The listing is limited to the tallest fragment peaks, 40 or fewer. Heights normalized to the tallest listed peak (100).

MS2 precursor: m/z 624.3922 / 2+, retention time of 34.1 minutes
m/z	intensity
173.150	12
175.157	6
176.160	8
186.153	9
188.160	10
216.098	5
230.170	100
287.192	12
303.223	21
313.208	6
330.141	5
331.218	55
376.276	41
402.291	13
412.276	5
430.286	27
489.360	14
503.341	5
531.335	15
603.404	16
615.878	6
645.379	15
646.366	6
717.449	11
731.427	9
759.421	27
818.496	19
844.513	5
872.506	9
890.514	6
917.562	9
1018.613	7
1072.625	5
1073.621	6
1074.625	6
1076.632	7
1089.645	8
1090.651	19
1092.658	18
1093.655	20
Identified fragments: 230.17 = whole tag; 331.22 = b1; 376.28 = y1; 430.29 = b2; 759.42 = b5; 303.22 = a1; 818.50 = y5; 603.40 = y3; 645.38 = b4; 531.34 = b3; 489.36 = y2; 402.29 = a2; 717.45 = y4; 917.56 = y6; 872.51 = b6; 731.43 = a5; 615.88 = p-NH3^2+; 844.51 = a6; 216.10 = internal TN; 412.28 = b2-H2O; 330.14 = internal TNN; 503.34 = a3
Matches:
- (tmt)-TVTNNLK(tmt), 99%
Chemical formula: C49[13C]8H100N12[15N]2O16
Theoretical neutral mass: 1246.7651 Da
Error: +3.8 ppm
Cleavages seen: 6 of 6
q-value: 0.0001
Neutral mass: 1246.770 Da

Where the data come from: The sample was obtained from Mus musculus. Sample conditions: material: skeletal muscle. The digesting enzyme was trypsin. Analysis was carried out on Q Exactive HF.